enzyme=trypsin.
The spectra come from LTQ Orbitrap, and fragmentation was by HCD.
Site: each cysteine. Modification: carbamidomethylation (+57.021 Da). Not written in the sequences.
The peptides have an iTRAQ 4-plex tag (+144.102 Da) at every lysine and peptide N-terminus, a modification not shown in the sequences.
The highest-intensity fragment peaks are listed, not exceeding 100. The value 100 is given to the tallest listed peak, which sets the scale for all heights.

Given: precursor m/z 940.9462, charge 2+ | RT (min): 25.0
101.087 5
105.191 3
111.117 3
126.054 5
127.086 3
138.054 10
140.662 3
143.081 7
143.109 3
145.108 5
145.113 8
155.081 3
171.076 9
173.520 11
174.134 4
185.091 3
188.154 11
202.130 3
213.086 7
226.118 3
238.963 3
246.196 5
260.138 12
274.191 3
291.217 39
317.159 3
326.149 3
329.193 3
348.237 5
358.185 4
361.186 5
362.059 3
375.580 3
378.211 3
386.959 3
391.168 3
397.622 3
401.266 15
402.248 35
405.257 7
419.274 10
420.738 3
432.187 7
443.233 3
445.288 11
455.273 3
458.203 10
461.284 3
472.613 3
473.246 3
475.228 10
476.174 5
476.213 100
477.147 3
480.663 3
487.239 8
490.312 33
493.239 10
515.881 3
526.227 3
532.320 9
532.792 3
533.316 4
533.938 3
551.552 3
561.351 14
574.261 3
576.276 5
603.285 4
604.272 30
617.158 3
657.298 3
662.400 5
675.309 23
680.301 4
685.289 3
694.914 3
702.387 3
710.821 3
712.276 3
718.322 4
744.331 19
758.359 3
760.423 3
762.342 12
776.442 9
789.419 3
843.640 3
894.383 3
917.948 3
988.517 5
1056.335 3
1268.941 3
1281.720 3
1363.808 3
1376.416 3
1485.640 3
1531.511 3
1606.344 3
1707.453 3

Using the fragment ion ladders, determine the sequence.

The precursor ion at m/z 940.9462 carries charge 2+, so its neutral mass is 1879.878 Da.

The y ions, taken from the C-terminus, build up from water plus a proton (19.018):
y1 291.217: +272.199 = K(+144.10)
y2 419.274: +128.057 = Q
y3 490.312: +71.038 = A
y4 561.351: +71.039 = A
y5 662.400: +101.049 = T
y6 776.442: +114.042 = N
y8 988.517: +212.075 = possibly D + P
Intact peptide (MH+) less the final y ion: 892.37 = a gap, left open

Starting from a proton (1.007), the b series reads from the N-terminus:
b1 260.138: +259.131 = tentatively D, after taking off the terminal +144.10
b2 361.186: +101.048 = T
b3 476.213: +115.027 = D
b4 604.272: +128.059 = Q
b5 675.309: +71.037 = A
b6 762.342: +87.033 = S

Joining the ladders at b 762.342 and y 988.517: 131.03 = M

The steps fix <gap 259.131>TDQASM<gap 212.075>NTAAQK, where a mass stands for residues that they leave open.

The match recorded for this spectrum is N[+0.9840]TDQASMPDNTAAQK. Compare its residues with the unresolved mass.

[+144.1021]-N[+0.9840] weighs 259.129, for the gap of 259.131.
PD weighs 212.080, for the gap of 212.075.
Its calculated mass is 1879.883 Da, and the precursor gives 1879.878.

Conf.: secure, 99%
Fragment assignments: [(143.081, "int(AA)"), (185.091, "int(PD-CO)"), (213.086, "int(PD)"), (260.138, "b1"), (274.191, "y1-NH3"), (291.217, "y1"), (361.186, "b2"), (401.266, "y2-H2O"), (402.248, "y2-NH3"), (419.274, "y2"), (458.203, "b3-H2O"), (476.213, "b3"), (490.312, "y3"), (561.351, "y4"), (576.276, "a4"), (604.272, "b4"), (657.298, "b5-H2O"), (662.400, "y5"), (675.309, "b5"), (744.331, "b6-H2O"), (762.342, "b6"), (776.442, "y6"), (988.517, "y8")]